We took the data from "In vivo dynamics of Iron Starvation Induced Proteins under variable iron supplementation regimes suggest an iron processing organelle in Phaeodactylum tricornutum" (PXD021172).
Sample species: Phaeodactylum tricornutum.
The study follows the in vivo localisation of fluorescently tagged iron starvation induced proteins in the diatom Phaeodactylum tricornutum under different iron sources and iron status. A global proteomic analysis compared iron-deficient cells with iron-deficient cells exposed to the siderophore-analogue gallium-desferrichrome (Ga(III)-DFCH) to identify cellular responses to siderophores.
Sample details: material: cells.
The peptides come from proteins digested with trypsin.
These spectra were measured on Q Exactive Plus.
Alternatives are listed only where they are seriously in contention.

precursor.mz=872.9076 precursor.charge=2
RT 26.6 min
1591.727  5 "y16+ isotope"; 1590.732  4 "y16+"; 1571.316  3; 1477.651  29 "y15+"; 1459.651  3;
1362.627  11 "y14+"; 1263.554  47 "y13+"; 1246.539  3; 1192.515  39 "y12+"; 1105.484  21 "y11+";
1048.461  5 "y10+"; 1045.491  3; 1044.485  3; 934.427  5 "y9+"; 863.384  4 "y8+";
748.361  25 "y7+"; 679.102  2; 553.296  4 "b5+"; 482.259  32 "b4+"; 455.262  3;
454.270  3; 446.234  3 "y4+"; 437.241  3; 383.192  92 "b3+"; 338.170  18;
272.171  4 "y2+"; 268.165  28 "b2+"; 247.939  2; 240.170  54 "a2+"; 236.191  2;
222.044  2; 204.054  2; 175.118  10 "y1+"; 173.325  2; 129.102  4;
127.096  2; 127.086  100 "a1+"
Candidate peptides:
  [+57.0215]-PLDVASGNADSSQSSPR [75%]
Neutral mass: 1743.801 Da